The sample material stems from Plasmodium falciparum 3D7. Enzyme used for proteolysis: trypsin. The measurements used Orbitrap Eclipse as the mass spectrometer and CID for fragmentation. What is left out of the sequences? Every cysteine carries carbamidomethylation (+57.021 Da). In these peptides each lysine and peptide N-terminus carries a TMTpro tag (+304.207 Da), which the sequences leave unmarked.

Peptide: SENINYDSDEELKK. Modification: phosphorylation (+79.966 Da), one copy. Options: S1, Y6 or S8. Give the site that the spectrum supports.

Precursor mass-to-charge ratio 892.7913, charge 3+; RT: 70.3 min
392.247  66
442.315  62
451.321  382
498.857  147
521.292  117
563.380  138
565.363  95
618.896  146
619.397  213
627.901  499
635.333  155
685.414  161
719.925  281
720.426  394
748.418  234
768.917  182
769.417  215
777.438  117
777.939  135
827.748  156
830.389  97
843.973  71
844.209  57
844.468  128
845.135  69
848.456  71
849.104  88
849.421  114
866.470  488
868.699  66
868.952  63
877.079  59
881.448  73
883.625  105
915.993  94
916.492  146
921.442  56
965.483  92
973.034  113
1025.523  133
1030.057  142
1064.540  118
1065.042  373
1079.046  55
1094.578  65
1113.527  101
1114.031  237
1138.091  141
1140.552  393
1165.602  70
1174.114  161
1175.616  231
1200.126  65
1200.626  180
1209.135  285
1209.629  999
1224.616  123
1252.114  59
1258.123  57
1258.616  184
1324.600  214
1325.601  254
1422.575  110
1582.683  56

The modification is placed on S8, which gives SENINYDS(+79.97)DEELKK. Take y7++ at 768.917, b6 at 1025.523 and b7 at 1140.552: this evidence fits S8 and not Y6. Checked against b4 at 748.418, y7++ at 768.917 and b7 at 1140.552: S8 fits, no fit for S1.

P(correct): 0.99
Peaks accounted for: 627.901: y5++, 720.426: a4, 1140.552: b7, 451.321: y1, 719.925: y7-H3PO4++, 1325.601: b9-H3PO4 isotope, 1114.031: b13++ isotope, 748.418: b4, 769.417: y7++ isotope, 1324.600: b9-H3PO4, 619.397: y5-H2O++ isotope, 768.917: y7++, 685.414: y6++, 635.333: b3, 498.857: y3++, 916.492: y10-H3PO4++ isotope, 618.896: y5-H2O++, 563.380: y4++, 777.939: y8-H3PO4++ isotope, 1025.523: b6, 1064.540: b13-H3PO4++, 777.438: y8-H3PO4++, 521.292: b2, 1422.575: b9, 883.625: y2, 1113.527: b13++, 915.993: y10-H3PO4++, 392.247: b1, 442.315: y2++, 1582.683: b11-H3PO4